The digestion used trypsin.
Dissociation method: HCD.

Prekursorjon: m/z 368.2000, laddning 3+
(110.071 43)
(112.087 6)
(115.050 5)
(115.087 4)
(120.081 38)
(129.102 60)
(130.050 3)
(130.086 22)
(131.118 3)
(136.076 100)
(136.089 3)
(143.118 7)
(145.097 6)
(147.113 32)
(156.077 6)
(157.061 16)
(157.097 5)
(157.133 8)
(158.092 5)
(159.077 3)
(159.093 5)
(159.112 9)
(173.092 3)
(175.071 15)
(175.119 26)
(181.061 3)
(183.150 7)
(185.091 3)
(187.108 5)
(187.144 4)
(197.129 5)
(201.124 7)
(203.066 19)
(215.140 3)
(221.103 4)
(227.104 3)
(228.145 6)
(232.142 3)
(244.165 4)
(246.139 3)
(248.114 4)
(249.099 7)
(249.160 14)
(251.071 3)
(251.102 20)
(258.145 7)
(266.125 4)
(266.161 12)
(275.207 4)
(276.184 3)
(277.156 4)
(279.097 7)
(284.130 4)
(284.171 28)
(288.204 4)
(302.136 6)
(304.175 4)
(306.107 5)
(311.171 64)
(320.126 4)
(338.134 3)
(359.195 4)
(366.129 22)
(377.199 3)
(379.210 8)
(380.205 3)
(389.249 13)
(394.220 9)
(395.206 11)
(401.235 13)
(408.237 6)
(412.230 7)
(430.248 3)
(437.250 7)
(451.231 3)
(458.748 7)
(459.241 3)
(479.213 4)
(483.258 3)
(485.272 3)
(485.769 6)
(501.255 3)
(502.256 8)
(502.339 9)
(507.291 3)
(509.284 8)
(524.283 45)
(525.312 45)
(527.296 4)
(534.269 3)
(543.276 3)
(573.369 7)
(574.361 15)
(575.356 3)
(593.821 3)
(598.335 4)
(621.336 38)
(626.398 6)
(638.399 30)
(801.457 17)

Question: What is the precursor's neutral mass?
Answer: Evaluating 3 × (m/z − 1.00728) gives 1101.578 Da.

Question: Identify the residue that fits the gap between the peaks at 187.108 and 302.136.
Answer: A gap of 115.028 fits aspartate (D), residue mass 115.027.

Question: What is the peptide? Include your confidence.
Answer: {"VSDYILQHK": 0.99}

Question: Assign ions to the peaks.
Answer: 136.08 = Y immonium, 129.10 = y1-18, 525.31 = y4, 110.07 = H immonium, 147.11 = y1, 638.40 = y5, 284.17 = y2, 130.09 = y1-17, 366.13 = int(SDY), 801.46 = y6, 401.24 = y6^2, 266.16 = y2-18, 395.21 = y3-17, 394.22 = y3-18, 159.11 = a2, 379.21 = int(LQH), 502.26 = y8^2, 412.23 = y3, 458.75 = y7^2, 302.14 = b3, 187.11 = b2, 479.21 = int(SDYI)

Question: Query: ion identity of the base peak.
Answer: Ion Y immonium is the peak at m/z 136.076: the immonium ion of tyrosine.

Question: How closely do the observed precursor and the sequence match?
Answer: The theoretical value, m/z 368.2012, yields a relative error of -3.3 ppm.